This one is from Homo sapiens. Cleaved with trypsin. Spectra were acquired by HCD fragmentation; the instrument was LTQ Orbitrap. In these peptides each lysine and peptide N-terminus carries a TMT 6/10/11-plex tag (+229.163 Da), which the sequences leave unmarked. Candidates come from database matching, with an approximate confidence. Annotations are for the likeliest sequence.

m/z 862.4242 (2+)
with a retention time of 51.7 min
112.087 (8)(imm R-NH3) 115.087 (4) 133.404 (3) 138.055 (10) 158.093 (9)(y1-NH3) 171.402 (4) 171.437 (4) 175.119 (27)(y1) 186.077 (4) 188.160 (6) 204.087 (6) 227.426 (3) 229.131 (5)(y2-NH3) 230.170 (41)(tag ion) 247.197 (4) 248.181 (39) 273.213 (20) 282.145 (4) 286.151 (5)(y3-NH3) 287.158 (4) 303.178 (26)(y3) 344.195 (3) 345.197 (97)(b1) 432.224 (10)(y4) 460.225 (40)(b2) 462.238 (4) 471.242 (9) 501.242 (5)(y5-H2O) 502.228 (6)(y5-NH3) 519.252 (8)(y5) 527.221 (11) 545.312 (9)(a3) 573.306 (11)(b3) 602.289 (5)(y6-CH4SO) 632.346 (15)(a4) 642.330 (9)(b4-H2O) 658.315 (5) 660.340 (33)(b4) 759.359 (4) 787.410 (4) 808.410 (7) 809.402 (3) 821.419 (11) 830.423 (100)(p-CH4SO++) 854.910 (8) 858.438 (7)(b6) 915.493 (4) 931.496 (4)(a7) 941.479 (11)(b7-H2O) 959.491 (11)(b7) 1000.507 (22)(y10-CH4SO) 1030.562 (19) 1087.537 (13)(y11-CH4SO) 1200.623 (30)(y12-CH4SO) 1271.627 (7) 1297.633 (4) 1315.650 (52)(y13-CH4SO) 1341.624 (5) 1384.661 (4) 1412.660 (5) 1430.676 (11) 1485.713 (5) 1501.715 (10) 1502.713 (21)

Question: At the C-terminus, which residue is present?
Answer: It is arginine (R).

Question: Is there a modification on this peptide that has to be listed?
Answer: Affirmative: deamidation on N1 and oxidation on M9.

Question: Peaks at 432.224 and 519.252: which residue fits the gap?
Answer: Here the gap is 87.028, a match for serine (S) with its residue mass of 87.032.

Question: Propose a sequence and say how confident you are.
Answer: N(deam)DLSPTTVM(ox)SEGAR (prob. 99%)

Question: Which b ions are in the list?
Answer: b1, b2, b3, b4, b6 and b7.

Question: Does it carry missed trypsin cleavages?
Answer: None.

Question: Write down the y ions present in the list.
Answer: y1, y3, y4 and y5.